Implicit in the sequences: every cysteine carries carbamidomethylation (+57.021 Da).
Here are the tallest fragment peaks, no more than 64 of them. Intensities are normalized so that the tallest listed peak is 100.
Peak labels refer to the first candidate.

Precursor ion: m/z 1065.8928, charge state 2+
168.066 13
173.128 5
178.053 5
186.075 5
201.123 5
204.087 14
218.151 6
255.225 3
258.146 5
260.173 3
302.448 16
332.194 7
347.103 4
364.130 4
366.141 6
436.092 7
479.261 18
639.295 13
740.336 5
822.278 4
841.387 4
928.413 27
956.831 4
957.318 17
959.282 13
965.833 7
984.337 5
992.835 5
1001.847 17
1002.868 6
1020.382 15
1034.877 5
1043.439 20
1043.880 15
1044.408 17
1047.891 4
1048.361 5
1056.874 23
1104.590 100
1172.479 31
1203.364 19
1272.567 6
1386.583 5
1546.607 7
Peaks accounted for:
218.151  y2+ +AK
332.194  y3+ +N
479.261  y4+ +F
639.295  y5+ +C
740.336  y6+ +T
841.387  y7+ +T
928.413  y8+ +S
1043.439  y9+ +D
1172.479  y10+ +E
1386.583  y12+ +DV
1546.607  y13+ +C
965.833  y16++ +GE(k)C
201.123  b2+ +SL
258.146  b3+ +G
959.282  b8+
1203.364  b10+ +ED
956.831  y16-H2O++
957.318  y16-NH3++
173.128  a2+
1056.874  precursor-H2O++
436.092  int CCD
First choice: SLGECCDVEDSTTCFNAK with a potassium ion in place of a proton (+37.956 Da) (unlocalised)
Chance of being right: 90%
Protein: Vitamin D-binding protein (GC, P02774)
Position in protein: 371-388

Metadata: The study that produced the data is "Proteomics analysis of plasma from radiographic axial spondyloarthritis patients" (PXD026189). The sample was taken from Homo sapiens. The sample: material: depleted plasma; time: baseline; treatment: none (pre-treatment); clinical group: axial spondyloarthritis, non-responder. The digest was prepared with trypsin. Instrument of acquisition: Q Exactive HF.